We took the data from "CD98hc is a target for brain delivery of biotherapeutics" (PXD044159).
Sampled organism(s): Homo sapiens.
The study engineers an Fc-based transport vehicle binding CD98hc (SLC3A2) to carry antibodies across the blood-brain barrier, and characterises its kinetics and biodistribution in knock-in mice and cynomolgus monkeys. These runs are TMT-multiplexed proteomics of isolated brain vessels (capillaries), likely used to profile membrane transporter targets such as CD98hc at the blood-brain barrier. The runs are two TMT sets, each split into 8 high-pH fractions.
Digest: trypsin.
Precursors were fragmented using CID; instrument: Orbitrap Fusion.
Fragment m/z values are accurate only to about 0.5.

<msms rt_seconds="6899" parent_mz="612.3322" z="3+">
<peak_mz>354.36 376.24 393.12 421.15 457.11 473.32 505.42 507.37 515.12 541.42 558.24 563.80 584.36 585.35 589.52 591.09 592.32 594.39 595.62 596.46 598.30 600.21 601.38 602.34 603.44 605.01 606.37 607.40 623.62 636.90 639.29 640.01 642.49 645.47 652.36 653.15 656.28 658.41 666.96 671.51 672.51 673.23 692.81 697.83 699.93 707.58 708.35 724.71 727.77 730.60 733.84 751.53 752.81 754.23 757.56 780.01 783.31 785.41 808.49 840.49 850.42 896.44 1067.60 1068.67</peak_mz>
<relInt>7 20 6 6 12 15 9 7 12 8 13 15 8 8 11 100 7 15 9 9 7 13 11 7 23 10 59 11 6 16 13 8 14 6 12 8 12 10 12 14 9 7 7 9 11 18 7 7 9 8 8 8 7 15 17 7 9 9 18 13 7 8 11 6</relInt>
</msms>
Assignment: (+229.16)-FQFVGIENIHVM(+15.99)R
Confidence in the match: 99%
Backbone bonds with an ion: 8 of 12 | Organism: Homo sapiens
Fragment matches: 606.37 parent-H2O^3, 808.49 b5, 757.56 b11^2, 671.51 y5, 558.24 y4, 639.29 b9^2, 652.36 b3, 785.41 y6, 505.42 b2 or y8-H2O^2, 751.53 b4, 393.12 y6^2, 421.15 y3